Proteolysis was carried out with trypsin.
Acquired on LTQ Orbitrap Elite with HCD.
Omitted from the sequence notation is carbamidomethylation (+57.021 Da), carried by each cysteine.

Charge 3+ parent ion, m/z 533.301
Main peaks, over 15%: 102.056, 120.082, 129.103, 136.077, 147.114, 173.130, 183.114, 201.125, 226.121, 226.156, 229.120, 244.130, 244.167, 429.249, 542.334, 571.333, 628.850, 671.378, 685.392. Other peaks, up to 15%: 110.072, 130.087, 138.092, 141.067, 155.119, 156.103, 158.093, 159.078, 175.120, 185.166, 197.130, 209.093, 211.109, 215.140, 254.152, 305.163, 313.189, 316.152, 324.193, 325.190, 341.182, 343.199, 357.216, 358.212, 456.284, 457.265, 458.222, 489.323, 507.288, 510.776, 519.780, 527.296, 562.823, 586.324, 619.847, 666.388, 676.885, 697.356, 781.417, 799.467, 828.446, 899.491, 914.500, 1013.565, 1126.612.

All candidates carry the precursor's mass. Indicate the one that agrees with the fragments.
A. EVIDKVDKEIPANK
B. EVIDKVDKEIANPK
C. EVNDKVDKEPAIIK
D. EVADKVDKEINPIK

Selected: B, EVIDKVDKEIANPK. The counts of b and y ions that match are 12 for A, 14 for B, 4 for C and 4 for D.

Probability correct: 99%
Fragment matches:
a1: 102.056
y1-18: 129.103
y1-17: 130.087
y1: 147.114
a2: 201.125
b2-18: 211.109
y2-18: 226.156
b2: 229.120
int. DK: 244.130
y2: 244.167
b3-18: 324.193
y3-17: 341.182
int. DKV: 343.199
int. IDK: 357.216
y3: 358.212
y4: 429.249
int. VIDK: 456.284
y12^3: 457.265
y9^2: 507.288
b9-18^2: 519.780
p-18^3: 527.296
y5: 542.334
y10-17^2: 562.823
y10^2: 571.333
y11-18^2: 619.847
y11^2: 628.850
b6-18: 666.388
y6: 671.378
y12-17^2: 676.885
y12^2: 685.392
b7-18: 781.417
y7: 799.467
y8: 914.500
y9: 1013.565